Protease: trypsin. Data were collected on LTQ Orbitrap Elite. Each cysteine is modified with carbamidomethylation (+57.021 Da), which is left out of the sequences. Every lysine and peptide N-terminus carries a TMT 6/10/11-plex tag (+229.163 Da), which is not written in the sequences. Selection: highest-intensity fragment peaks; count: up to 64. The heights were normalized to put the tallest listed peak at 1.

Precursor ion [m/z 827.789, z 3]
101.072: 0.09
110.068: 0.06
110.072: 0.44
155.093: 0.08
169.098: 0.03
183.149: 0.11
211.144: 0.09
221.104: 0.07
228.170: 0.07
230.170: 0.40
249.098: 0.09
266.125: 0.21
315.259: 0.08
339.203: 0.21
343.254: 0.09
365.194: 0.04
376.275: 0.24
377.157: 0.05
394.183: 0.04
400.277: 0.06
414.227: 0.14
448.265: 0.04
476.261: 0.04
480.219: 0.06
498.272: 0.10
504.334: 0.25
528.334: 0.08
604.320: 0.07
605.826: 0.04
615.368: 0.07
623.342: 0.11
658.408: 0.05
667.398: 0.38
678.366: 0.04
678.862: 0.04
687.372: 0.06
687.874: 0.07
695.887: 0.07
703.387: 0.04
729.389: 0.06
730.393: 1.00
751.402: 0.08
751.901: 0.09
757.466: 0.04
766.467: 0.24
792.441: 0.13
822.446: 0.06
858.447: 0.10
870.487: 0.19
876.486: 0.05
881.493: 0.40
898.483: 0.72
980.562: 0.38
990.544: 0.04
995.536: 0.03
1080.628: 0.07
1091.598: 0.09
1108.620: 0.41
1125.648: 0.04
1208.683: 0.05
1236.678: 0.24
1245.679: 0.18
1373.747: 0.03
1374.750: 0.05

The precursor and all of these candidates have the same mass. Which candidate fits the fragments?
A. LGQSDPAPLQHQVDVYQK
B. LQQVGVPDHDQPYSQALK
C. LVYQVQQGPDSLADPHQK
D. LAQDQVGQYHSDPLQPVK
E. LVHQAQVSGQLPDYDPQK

Candidate A: LGQSDPAPLQHQVDVYQK. b and y ions with a match: 23 for A, 2 for B, 3 for C, 2 for D and 3 for E.

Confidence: 99%
Identified fragments:
mz,ion
101.072,immonium Q
110.072,immonium H
169.098,internal PA
183.149,internal PL-CO
211.144,internal PL
230.170,whole tag
266.125,internal QH
315.259,a(1)
339.203,internal PLQ
343.254,b(1)
365.194,internal HQV
376.275,y(1)
394.183,internal QHQ
400.277,b(2)
476.261,internal PLQH
480.219,internal HQVD
504.334,y(2)
528.334,b(3)
604.320,internal PLQHQ
615.368,b(4)
623.342,y(8)²⁺
667.398,y(3)
678.366,b(11)-H2O²⁺
678.862,b(11)-NH3²⁺
687.372,b(11)²⁺
687.874,b(11)²⁺ isotope
703.387,internal PLQHQV
730.393,b(5)
751.402,b(12)²⁺
751.901,b(12)²⁺ isotope
766.467,y(4)
792.441,y(11)²⁺
858.447,b(14)²⁺
870.487,a(7)
876.486,y(13)²⁺
881.493,y(5)
898.483,b(7)
980.562,y(6)
995.536,b(8)
1080.628,a(9)
1091.598,b(9)-NH3
1108.620,b(9)
1208.683,a(10)
1236.678,b(10)
1245.679,y(8)
1373.747,b(11)
1374.750,b(11) isotope